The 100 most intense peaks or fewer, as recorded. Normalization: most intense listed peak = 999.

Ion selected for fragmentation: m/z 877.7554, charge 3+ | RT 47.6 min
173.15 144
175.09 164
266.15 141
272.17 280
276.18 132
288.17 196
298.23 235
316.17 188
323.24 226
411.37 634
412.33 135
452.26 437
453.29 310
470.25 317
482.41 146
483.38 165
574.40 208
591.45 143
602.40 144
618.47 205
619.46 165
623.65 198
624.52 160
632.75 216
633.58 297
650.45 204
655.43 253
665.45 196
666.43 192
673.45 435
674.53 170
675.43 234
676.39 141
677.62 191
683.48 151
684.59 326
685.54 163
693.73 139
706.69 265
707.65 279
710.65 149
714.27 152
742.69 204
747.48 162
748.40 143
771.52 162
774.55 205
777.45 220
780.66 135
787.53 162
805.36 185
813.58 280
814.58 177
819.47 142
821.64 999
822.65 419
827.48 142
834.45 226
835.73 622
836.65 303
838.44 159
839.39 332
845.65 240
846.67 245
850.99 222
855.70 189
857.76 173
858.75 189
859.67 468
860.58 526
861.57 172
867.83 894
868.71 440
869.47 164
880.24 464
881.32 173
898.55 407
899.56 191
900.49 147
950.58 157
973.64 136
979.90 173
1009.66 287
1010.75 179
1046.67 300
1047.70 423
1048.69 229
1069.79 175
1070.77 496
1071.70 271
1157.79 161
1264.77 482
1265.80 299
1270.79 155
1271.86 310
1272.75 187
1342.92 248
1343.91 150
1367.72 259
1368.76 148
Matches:
#1 M(ox)QPQTAPGAPPAGM(ox)PGTGMPPQQVPR | probable, 90%
Modified residues: oxidation on M1 and oxidation on M14 | Theoretical neutral mass: 2630.2403 Da | Explained intensity: 32% | Backbone bonds with an ion: 11 of 25 | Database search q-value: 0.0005 | From protein: Uncharacterized protein (TGME49_232130, A0A125YLA3) | Location: 122-147 | Protein's organism: Toxoplasma gondii | Measured neutral mass: 2630.244 Da | Order taken from the database: M1-Q2, P3-T5, P7-G8, P10-G13, P15-T17, G18-M19, P20-V24
Labelled peaks: {"821.64": "y7", "867.83": "y17++", "411.37": "y7++", "1264.77": "y12", "673.45": "b6", "822.65": "y7 M+1", "898.55": "b9", "684.59": "b14++", "1265.80": "y12 M+1", "1009.66": "y9", "272.17": "y2", "706.69": "y13++", "1367.72": "b14", "655.43": "b6-H2O", "675.43": "b14-H2O++", "574.40": "a5", "899.56": "b9 M+1", "1010.75": "y9 M+1", "674.53": "b6 M+1", "175.09": "y1", "1368.76": "b14 M+1", "482.41": "y4-NH3", "602.40": "b5", "827.48": "b8", "276.18": "b2"}

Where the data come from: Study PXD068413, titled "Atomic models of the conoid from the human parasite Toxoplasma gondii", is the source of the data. In terms of species, the sample is from Toxoplasma gondii. The protease here was trypsin. Acquisition instrument: Orbitrap Eclipse. The fragment scans are low resolution (about ±0.5 m/z).